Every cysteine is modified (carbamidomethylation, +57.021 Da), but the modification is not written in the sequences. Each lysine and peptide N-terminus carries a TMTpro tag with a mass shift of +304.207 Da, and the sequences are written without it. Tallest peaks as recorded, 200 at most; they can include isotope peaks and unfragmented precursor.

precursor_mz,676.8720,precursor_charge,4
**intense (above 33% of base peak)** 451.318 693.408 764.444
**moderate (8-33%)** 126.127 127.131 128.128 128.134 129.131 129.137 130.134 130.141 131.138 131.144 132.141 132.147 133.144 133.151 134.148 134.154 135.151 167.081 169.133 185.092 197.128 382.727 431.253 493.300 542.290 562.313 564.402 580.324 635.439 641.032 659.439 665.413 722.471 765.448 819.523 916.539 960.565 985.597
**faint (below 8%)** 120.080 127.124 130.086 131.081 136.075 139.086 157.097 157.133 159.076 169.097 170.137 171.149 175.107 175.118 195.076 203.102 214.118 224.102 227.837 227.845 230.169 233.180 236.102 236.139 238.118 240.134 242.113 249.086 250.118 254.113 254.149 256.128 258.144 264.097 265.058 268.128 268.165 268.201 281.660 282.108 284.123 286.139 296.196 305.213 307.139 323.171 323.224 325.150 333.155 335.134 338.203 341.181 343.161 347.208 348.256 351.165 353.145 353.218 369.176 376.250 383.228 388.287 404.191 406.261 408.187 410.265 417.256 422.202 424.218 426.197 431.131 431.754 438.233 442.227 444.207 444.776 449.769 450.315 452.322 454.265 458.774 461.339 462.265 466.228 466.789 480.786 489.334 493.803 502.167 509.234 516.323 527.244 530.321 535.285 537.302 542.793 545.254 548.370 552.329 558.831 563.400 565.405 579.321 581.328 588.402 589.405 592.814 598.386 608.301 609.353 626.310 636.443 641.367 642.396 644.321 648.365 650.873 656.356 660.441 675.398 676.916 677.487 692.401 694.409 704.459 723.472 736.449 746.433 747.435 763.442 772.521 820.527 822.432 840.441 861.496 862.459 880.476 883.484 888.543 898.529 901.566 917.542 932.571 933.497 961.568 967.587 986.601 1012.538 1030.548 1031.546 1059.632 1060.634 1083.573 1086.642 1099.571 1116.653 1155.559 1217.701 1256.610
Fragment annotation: 451.318 y1 +K, 564.402 y2 +I, 635.439 y3 +A, 722.471 y4 +S, 819.523 y5 +P, 410.265 y5^2, 1083.573 y7 +PS[Phospho], 542.290 y7^2, 592.814 y8^2 +T, 406.261 b1 +T, 580.324 b3 +SS, 693.408 b4 +L, 764.444 b5 +A, 861.496 b6 +P, 960.565 b7 +V, 1059.632 b8 +V, 1116.653 b9 +G, 1217.701 b10 +T, 704.459 y4-H2O, 888.543 y6-H3PO4, 444.776 y6-H3PO4^2, 985.597 y7-H3PO4, 1086.642 y8-H3PO4, 562.313 b3-H2O, 746.433 b5-H2O, 552.329 a3, 665.413 a4, 736.449 a5, 932.571 a7, 131.081 int GT-CO, 157.097 int VG, 159.076 int GT, 167.081 int PS-H2O, 169.097 int AP, 169.133 int PV-CO, 175.107 int TT-CO, 185.092 int PS, 197.128 int PV, 203.102 int TT, 238.118 int PSA-H2O, 240.134 int VGT-H2O, 256.128 int PSA, 258.144 int VGT, 265.058 int PS[Phospho], 268.165 int APV, 296.196 int PVV, 353.218 int PVVG, 454.265 int PVVGT, 305.213 cleaved tag, 126.127 reporter, 127.124 reporter, 127.131 reporter, 128.128 reporter, 128.134 reporter, 129.131 reporter, 129.137 reporter, 130.134 reporter, 130.141 reporter, 131.138 reporter, 131.144 reporter, 132.141 reporter, 132.147 reporter, 133.144 reporter, 133.151 reporter, 134.148 reporter, 134.154 reporter, 135.151 reporter, 170.137 int PV-CO iso1, 452.322 y1 iso1, 542.793 y7^2 iso1, 565.405 y2 iso1, 581.328 b3 iso1, 636.443 y3 iso1, 694.409 b4 iso1, 723.472 y4 iso1, 747.435 b5-H2O iso1, 765.448 b5 iso1, 820.527 y5 iso1, 961.568 b7 iso1, 986.601 y7-H3PO4 iso1, 1060.634 b8 iso1
Candidates, best first:
* TSSLAPVVGTTTTTPS[Phospho]PSAIK	99%
Mods: phosphorylation on S16
Molecular formula: C103[13C]14H201N24[15N]4O41P
Monoisotopic mass: 2703.4593 Da
Precursor error: -0.1 ppm
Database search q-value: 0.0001
Order not shown by the fragments: P15-S16

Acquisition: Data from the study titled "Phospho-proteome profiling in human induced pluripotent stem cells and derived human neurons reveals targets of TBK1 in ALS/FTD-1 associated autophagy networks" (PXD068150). The sample originates from Homo sapiens. The study identifies TBK1 phosphorylation targets linked to ALS/FTD by comparing isogenic induced pluripotent stem cell lines with different TBK1 genotypes, both as proliferating stem cells and as induced excitatory neurons. Samples were multiplexed with TMTpro 18-plex labels and analysed by phosphoproteomics normalised to protein abundance. Sample conditions: method: TMTpro 18-plex, Orbitrap HCD MS2. Digestion protease: trypsin. Acquired with HCD fragmentation.